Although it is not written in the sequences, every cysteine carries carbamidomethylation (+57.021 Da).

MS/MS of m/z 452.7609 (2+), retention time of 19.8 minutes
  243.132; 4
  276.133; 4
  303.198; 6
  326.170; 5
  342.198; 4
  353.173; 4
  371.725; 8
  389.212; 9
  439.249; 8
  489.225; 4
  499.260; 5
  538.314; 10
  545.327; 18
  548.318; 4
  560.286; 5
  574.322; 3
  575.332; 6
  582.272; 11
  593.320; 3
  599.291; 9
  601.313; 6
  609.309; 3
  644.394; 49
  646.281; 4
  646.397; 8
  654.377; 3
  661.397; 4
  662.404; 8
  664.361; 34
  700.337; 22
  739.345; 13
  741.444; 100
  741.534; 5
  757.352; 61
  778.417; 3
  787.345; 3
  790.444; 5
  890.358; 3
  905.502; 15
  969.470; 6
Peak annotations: y3 at 303.198 | internal PVE at 326.170 | internal VEI at 342.198 | internal PVEI at 439.249 | b4 at 489.225 | y5 at 545.327 | y6 at 644.394 | y7 at 741.444
Candidates:
- YPVEIVGK, 0.98
Elemental formula: C43H69N9O12; Theoretical neutral mass: 903.5066 Da; Precursor mass error: +0.7 ppm; Backbone bonds with an ion: 5 of 7; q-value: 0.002; Source protein: 40S ribosomal protein S7 (PDIGIT_LOCUS3945, A0A9W4U8S5); Species: Periconia digitata

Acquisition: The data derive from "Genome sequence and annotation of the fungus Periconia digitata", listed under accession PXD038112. Sampled organism(s): Periconia digitata. Mycelium ground in liquid nitrogen, sequential Tris/NaCl/urea/guanidine extraction, reduction, alkylation, trypsin digestion, C18 cleanup; nanoUHPLC timsTOF Pro PASEF DDA, Aurora C18 column, 57 min gradient. Sample conditions: strain: Y3 (CNCM I-4278); material: mycelium. enzyme=trypsin. Spectrometer: timsTOF Pro.